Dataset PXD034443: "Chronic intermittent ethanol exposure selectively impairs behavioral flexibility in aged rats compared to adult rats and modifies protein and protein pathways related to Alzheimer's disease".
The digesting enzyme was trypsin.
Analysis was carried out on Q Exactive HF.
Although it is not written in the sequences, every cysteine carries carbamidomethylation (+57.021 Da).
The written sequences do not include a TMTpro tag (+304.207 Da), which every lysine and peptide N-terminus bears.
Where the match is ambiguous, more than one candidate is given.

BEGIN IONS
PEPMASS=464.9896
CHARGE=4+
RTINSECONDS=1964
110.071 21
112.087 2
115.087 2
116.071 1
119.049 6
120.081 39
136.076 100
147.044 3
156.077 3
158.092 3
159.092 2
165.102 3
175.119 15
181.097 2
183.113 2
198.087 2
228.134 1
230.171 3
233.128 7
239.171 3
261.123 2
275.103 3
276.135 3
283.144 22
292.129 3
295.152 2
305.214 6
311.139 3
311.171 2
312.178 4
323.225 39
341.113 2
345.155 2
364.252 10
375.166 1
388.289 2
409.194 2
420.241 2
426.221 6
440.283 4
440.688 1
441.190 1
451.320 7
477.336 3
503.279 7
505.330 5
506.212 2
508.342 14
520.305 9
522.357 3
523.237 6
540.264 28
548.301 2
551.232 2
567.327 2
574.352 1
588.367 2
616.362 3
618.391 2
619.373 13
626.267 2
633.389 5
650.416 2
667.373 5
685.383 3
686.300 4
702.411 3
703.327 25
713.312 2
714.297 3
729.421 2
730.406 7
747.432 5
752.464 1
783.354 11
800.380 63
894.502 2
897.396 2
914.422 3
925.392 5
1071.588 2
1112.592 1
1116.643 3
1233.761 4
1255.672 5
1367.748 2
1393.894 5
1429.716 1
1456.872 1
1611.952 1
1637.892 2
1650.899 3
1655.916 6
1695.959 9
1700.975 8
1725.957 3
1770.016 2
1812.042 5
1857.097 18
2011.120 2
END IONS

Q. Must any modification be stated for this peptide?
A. No, nothing to report.

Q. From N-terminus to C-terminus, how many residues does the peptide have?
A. Residues: 12.

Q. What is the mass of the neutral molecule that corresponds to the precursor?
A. 1855.929 Da, where the mass equals 4 times (m/z − 1.00728).

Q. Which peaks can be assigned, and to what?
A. 110.071 [H immonium]; 112.087 [R-NH3 immonium]; 120.081 [F immonium]; 136.076 [Y immonium]; 158.092 [y1-NH3]; 175.119 [y1]; 228.134 [int LN]; 233.128 [int PY-CO]; 261.123 [int PY]; 276.135 [int FQ]; 295.152 [y2-NH3]; 305.214 [tag ion]; 312.178 [y2]; 375.166 [int NPY]; 409.194 [y3-NH3]; 426.221 [y3]; 440.283 [a1]; 523.237 [y4-NH3]; 540.264 [y4]; 626.267 [int PYNNH]; 686.300 [y5-NH3]; 703.327 [y5]; 783.354 [y6-NH3]; 800.380 [y6]; 897.396 [y7-NH3]; 914.422 [y7]

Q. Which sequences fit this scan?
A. YFQSLNPYNNHR - firm

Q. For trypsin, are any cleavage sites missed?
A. None were missed.

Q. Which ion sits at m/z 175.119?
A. m/z 175.119 is assigned as y1, that is, the last residue (R), charge 1+.

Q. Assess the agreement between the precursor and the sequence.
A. Theoretical m/z 464.9895; mass error +0.1 ppm.

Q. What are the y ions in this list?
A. y1, y2, y3, y4, y5, y6 and y7.